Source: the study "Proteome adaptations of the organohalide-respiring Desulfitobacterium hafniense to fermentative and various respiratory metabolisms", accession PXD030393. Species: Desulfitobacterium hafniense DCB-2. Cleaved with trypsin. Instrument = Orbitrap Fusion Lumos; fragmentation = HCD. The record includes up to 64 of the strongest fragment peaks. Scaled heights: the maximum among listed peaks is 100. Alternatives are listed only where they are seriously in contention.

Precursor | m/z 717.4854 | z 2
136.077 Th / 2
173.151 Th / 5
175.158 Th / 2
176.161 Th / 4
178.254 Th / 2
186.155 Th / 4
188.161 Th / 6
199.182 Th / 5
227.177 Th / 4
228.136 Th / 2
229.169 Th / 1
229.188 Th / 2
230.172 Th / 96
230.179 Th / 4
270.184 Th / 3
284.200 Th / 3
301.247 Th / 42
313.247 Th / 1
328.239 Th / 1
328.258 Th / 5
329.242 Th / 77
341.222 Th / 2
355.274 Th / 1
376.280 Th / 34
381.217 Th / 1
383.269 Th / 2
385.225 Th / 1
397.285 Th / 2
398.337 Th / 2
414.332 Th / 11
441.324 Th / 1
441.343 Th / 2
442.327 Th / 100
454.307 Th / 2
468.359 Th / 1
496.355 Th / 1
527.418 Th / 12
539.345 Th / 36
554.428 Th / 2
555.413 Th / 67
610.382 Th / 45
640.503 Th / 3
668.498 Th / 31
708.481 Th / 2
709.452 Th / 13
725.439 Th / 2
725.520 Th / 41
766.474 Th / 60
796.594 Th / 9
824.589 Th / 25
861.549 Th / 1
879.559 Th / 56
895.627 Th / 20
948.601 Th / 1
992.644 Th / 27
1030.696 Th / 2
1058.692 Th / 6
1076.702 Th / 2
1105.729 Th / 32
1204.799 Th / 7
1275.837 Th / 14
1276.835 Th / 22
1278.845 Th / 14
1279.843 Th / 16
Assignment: [+229.1629]-VLILGVAYK[+229.1629]
How sure: 0.99
PTMs: a TMT 6/10/11-plex tag on the N-terminus and a TMT 6/10/11-plex tag on K9
Monoisotopic mass: 1432.9423 Da
Error: +9.7 ppm
Bond coverage: 8 of 8
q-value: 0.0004
Source protein: Nucleotide sugar dehydrogenase (Dhaf_4504, B8FWK7)
Location: 341-349
Species: Desulfitobacterium hafniense
Precursor neutral mass: 1432.956 Da
Residues whose order the peaks leave open: none
Assigned peaks: y1 (376.280), y2 (539.345), y3 (610.382), y4 (709.452), y5 (766.474), y6 (879.559), y7 (992.644), y8 (1105.729), b1 (329.242), b2 (442.327), b3 (555.413), b4 (668.498), b5 (725.520), b6 (824.589), b7 (895.627), b8 (1058.692), a1 (301.247), a2 (414.332), a3 (527.418), a4 (640.503), a6 (796.594), a8 (1030.696), parent-H2O^2 (708.481), internal-LI-CO (199.182), internal-LI (227.177), internal-GVA (228.136), internal-LGV (270.184), internal-ILG (284.200), internal-LGVA (341.222), internal-ILGV (383.269), internal-LILG (397.285), Y immonium (136.077), intact tag (230.172)